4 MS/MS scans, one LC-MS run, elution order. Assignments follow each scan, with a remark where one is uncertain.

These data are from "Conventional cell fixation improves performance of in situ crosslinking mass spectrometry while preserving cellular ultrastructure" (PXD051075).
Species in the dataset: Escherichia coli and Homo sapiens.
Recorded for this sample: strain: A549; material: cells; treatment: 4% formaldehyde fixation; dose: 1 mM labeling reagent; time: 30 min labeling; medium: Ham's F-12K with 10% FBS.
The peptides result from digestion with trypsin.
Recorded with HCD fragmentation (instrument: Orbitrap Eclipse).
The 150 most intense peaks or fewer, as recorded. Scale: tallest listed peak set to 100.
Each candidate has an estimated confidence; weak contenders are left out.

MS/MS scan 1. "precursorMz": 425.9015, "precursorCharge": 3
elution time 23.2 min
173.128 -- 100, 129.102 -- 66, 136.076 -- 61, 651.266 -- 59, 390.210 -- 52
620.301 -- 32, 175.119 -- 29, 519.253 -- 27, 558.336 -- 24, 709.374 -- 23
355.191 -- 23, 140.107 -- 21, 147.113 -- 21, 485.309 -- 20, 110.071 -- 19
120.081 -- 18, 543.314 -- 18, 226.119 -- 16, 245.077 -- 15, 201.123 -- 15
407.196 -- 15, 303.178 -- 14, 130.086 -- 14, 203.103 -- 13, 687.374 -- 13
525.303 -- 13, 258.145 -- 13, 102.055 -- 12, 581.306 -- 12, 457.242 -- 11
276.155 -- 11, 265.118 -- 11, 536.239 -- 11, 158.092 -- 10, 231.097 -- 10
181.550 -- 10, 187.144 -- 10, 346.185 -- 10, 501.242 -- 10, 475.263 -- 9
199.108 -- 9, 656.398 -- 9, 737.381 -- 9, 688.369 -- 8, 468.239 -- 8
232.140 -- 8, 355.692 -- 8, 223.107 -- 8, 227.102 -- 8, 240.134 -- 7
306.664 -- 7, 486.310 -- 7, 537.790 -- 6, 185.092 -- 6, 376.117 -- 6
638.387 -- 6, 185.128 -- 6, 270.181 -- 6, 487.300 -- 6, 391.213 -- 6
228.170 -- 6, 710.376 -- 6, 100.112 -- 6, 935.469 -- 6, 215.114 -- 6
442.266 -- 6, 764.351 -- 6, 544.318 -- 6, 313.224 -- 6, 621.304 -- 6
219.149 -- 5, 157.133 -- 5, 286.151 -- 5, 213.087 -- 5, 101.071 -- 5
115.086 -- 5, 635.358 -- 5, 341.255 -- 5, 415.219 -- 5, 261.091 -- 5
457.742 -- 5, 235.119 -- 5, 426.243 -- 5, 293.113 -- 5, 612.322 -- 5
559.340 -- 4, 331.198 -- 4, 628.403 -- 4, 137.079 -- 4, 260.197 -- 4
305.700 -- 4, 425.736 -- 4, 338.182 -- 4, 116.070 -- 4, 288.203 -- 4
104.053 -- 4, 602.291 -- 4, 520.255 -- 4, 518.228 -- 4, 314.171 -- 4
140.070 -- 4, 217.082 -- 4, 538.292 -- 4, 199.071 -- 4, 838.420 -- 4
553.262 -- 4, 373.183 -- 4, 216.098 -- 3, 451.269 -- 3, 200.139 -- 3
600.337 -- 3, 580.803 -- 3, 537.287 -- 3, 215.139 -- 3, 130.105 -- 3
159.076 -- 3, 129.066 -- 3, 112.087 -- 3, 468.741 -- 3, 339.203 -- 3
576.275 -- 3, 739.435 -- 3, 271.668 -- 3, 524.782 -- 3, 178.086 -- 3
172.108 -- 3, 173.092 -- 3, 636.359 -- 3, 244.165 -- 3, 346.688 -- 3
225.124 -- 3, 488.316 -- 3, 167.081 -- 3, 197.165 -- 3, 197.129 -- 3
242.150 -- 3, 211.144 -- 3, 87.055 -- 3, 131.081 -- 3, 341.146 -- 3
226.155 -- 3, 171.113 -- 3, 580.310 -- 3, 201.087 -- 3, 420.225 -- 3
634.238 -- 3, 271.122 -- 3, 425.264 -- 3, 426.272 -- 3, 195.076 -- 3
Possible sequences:
* KK[Propionyl]ETITESAGR | 0.80
* K[Propionyl]KETITESAGR | 0.05
The peaks do not settle the modification site.
Identified fragments, taking the likeliest candidate: 102.055 (imm(E)); 112.087 (imm(R-NH3)); 158.092 (y1-NH3); 175.119 (y1); 215.114 (y2-NH3); 216.098 (int SAG); 232.140 (y2); 286.151 (y3-NH3); 303.178 (y3); 313.224 (b2); 373.183 (y4-NH3); 390.210 (y4); 391.213 (y4 M+1); 415.219 (int K[Propionyl]ET); 420.225 (p-NH3^3); 442.266 (b3); 501.242 (y5-H2O); 519.253 (y5); 520.255 (y5 M+1); 525.303 (b4-H2O); 543.314 (b4); 544.318 (b4 M+1); 602.291 (y6-H2O); 620.301 (y6); 621.304 (y6 M+1); 628.403 (a5); 638.387 (b5-H2O); 656.398 (b5); 739.435 (b6-H2O)

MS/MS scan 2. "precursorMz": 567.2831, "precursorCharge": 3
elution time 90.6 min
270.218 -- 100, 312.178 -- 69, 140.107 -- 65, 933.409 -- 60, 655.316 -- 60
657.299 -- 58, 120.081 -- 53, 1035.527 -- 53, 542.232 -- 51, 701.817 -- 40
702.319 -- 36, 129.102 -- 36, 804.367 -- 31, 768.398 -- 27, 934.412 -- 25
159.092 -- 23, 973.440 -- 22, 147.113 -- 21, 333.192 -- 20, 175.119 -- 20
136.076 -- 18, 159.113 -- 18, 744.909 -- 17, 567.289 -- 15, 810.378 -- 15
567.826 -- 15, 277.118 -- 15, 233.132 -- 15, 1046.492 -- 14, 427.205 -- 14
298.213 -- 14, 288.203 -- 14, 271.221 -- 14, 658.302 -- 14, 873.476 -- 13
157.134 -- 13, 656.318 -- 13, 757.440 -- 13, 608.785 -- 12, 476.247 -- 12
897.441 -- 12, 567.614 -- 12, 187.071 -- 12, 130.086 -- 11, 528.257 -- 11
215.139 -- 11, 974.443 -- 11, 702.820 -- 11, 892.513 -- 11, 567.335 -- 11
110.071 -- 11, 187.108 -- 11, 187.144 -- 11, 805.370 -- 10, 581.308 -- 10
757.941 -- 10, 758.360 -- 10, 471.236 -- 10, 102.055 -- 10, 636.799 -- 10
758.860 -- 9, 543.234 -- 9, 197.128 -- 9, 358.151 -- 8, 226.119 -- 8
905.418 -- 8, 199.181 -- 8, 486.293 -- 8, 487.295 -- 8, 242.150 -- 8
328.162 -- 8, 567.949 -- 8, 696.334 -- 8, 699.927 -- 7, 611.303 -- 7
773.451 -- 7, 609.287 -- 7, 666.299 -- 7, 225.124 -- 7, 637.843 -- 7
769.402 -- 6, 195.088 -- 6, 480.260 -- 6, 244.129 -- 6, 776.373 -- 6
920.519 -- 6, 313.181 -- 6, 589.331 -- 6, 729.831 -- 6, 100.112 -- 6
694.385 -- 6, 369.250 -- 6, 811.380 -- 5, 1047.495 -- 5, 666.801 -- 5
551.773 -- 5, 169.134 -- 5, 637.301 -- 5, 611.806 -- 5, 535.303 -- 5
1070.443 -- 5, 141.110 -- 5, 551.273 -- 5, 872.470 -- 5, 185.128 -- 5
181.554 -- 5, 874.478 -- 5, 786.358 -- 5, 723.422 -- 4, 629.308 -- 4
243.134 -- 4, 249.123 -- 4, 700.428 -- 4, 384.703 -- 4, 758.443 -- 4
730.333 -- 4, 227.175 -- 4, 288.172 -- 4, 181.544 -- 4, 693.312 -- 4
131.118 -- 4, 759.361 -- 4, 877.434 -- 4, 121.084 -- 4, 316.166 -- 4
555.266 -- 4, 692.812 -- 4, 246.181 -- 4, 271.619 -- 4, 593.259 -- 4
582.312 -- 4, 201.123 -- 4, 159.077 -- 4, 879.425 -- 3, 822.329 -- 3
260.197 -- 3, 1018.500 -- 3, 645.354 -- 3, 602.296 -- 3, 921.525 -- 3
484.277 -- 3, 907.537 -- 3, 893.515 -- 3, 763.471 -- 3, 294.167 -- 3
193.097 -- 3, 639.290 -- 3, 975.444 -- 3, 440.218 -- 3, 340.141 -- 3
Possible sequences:
* K[Propionyl]IADDKYNDTFWK | 0.90
Calculated monoisotopic mass: 1698.8253 Da
Identified fragments: 120.081 (imm(F)); 121.084 (imm(F) M+1); 129.102 (y1-H2O); 130.086 (y1-NH3); 136.076 (imm(Y)); 147.113 (y1); 157.134 (a1); 159.092 (imm(W)); 185.128 (b3^2); 270.218 (a2); 271.221 (a2 M+1); 298.213 (b2); 316.166 (y2-NH3); 333.192 (y2); 369.250 (b3); 480.260 (y3); 484.277 (b4); 551.273 (y8^2); 551.773 (y8^2 M+1); 581.308 (y4); 582.312 (y4 M+1); 608.785 (y9^2); 609.287 (y9^2 M+1); 657.299 (y10-H2O^2); 666.299 (y10^2); 666.801 (y10^2 M+1); 692.812 (y11-H2O^2); 693.312 (y11-H2O^2 M+1); 696.334 (y5); 701.817 (y11^2); 702.319 (y11^2 M+1); 702.820 (y11^2 M+2); 758.360 (y12^2); 758.860 (y12^2 M+1); 759.361 (y12^2 M+2); 810.378 (y6); 811.380 (y6 M+1); 973.440 (y7); 974.443 (y7 M+1); 975.444 (y7 M+2)

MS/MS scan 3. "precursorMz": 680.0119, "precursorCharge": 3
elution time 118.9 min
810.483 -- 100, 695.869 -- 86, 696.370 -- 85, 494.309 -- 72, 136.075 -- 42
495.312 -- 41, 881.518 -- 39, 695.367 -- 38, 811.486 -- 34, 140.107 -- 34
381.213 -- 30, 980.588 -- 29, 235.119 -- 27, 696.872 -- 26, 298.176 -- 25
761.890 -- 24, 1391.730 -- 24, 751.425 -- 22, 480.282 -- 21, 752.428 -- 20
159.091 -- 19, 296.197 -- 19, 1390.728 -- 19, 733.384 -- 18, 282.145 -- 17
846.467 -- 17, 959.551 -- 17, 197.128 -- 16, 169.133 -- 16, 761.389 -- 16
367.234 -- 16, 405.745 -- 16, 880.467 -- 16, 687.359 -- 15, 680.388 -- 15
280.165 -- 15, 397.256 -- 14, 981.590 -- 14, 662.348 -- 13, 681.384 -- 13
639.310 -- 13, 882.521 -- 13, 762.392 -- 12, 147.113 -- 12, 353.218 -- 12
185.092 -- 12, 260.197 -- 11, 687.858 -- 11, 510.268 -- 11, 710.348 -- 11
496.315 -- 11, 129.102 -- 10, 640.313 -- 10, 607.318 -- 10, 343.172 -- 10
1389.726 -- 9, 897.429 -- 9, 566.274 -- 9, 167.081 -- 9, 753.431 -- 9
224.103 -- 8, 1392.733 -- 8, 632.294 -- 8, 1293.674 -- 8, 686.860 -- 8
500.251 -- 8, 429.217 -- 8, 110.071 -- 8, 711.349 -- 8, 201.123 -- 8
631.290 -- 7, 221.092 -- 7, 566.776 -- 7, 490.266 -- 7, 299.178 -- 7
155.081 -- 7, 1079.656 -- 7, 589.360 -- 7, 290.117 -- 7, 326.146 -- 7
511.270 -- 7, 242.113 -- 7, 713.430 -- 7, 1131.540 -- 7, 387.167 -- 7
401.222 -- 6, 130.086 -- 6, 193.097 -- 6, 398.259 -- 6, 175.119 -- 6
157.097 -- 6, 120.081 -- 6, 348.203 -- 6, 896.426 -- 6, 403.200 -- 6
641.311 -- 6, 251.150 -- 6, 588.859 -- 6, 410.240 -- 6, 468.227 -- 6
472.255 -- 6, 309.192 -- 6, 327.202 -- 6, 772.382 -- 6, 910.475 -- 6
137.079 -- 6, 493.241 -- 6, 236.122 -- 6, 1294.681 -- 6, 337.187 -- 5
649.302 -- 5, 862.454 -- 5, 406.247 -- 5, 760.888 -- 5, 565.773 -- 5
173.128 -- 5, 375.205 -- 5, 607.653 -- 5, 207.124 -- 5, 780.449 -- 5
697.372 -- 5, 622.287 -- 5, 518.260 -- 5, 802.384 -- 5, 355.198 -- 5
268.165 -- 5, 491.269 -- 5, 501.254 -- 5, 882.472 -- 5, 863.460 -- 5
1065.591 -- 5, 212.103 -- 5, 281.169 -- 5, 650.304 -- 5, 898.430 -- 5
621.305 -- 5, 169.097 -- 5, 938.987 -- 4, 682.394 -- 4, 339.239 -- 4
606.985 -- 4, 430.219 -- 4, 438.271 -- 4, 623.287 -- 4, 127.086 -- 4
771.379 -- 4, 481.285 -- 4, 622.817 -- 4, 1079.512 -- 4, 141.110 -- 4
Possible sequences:
* YGPSLMPGGNK[Propionyl]EAWPHIK | 0.80
Identified fragments: 110.071 (imm(H)); 129.102 (y1-H2O); 130.086 (y1-NH3); 136.075 (imm(Y)); 137.079 (imm(Y) M+1); 147.113 (y1); 159.091 (imm(W)); 193.097 (a2); 212.103 (int PGG); 221.092 (b2); 224.103 (int GPS-H2O); 242.113 (int GPS); 260.197 (y2); 280.165 (int PSL-H2O); 281.169 (int PSL-H2O M+1); 298.176 (int PSL); 299.178 (int PSL M+1); 326.146 (int PGGN); 348.203 (int PHI); 355.198 (int GPSL); 387.167 (b4-H2O); 397.256 (y3); 398.259 (y3 M+1); 429.217 (int PSLM); 430.219 (int PSLM M+1); 490.266 (a5); 491.269 (a5 M+1); 494.309 (y4); 495.312 (y4 M+1); 496.315 (y4 M+2); 500.251 (b5-H2O); 501.254 (b5-H2O M+1); 510.268 (int PGGNK[Propionyl]); 511.270 (int PGGNK[Propionyl] M+1); 518.260 (b5); 621.305 (a6); 631.290 (b6-H2O); 639.310 (int PGGNK[Propionyl]E); 640.313 (int PGGNK[Propionyl]E M+1); 641.311 (int PGGNK[Propionyl]E M+2); 649.302 (b6); 650.304 (b6 M+1); 686.860 (y12-NH3^2); 695.367 (y12^2); 751.425 (y6); 752.428 (y6 M+1); 753.431 (y6 M+2); 760.888 (y13^2); 862.454 (y7-H2O); 863.460 (y7-H2O M+1); 880.467 (y7); 1389.726 (y12)

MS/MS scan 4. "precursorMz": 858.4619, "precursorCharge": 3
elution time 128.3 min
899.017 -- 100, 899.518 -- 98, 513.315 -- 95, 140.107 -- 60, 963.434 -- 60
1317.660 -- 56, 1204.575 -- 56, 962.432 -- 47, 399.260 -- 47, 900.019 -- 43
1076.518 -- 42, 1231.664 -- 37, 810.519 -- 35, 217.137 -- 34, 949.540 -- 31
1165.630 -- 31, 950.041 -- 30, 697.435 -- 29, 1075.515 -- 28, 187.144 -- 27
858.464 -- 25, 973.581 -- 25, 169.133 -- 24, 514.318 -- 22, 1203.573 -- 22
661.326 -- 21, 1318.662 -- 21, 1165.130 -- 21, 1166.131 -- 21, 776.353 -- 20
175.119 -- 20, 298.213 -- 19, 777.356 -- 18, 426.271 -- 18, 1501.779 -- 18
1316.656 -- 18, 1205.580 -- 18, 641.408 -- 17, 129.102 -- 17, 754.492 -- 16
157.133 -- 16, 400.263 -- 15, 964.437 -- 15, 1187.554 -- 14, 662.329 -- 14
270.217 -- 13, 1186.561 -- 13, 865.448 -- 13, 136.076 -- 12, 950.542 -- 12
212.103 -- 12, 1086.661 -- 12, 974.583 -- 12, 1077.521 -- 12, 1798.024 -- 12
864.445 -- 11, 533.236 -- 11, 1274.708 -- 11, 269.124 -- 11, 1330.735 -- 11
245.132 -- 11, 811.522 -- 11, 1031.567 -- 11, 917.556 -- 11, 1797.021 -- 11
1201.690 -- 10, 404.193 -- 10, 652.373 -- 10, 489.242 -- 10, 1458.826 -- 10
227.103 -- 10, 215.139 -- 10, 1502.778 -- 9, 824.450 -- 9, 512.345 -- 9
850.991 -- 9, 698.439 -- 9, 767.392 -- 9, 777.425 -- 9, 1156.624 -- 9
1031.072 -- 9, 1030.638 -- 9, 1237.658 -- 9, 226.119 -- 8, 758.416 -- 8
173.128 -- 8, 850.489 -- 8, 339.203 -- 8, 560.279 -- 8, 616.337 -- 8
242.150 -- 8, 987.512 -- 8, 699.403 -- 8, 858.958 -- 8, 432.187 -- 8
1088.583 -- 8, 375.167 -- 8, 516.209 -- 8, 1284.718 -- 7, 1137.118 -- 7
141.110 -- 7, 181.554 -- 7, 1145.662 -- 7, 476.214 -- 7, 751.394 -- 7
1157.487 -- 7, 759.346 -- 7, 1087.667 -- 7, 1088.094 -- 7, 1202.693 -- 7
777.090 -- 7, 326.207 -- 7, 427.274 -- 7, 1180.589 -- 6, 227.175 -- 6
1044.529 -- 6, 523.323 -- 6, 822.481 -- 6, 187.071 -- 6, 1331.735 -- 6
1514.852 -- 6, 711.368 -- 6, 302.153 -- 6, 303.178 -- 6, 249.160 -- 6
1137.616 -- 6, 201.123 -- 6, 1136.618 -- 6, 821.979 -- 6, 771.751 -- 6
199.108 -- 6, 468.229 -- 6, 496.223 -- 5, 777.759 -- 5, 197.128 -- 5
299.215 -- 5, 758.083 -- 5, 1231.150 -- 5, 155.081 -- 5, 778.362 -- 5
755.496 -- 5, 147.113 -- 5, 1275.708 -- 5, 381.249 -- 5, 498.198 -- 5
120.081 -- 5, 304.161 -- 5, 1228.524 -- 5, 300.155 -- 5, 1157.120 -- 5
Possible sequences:
* IMGPNYTPGK[Propionyl]KEDLYLK[Propionyl]PIQR | 0.45
* IMGPNYTPGKK[Propionyl]EDLYLK[Propionyl]PIQR | 0.30
* IMGPNYTPGK[Propionyl]K[Propionyl]EDLYLKPIQR | 0.20
The peaks do not settle the modification site.
Identified fragments, taking the likeliest candidate: 136.076 (imm(Y)); 175.119 (y1); 217.137 (a2); 245.132 (b2); 269.124 (int GPN); 302.153 (b3); 303.178 (y2); 339.203 (int PGK[Propionyl]); 375.167 (int PNY); 432.187 (int GPNY); 476.214 (int PNYT); 496.223 (b5-NH3); 513.315 (y4); 514.318 (y4 M+1); 523.323 (int K[Propionyl]PIQ); 697.435 (y5); 698.439 (y5 M+1); 711.368 (int PGK[Propionyl]KED); 758.083 (y18^3); 758.416 (y18^3 M+1); 759.346 (b7-H2O); 777.090 (y19^3); 777.425 (y19^3 M+1); 777.759 (y19^3 M+2); 810.519 (y6); 811.522 (y6 M+1); 821.979 (y12^2); 822.481 (y12^2 M+1); 850.489 (y13^2); 850.991 (y13^2 M+1); 858.464 (p^3); 899.017 (y14^2); 899.518 (y14^2 M+1); 900.019 (y14^2 M+2); 949.540 (y15^2); 950.041 (y15^2 M+1); 950.542 (y15^2 M+2); 973.581 (y7); 974.583 (y7 M+1); 1031.072 (y16^2); 1031.567 (y16^2 M+1); 1086.661 (y8); 1087.667 (y8 M+1); 1088.094 (y17^2); 1136.618 (y18^2); 1137.118 (y18^2 M+1); 1137.616 (y18^2 M+2); 1156.624 (y19-NH3^2); 1157.120 (y19-NH3^2 M+1); 1165.130 (y19^2); 1165.630 (y19^2 M+1); 1166.131 (y19^2 M+2); 1201.690 (y9); 1202.693 (y9 M+1); 1330.735 (y10); 1331.735 (y10 M+1); 1458.826 (y11); 1797.021 (y14); 1798.024 (y14 M+1)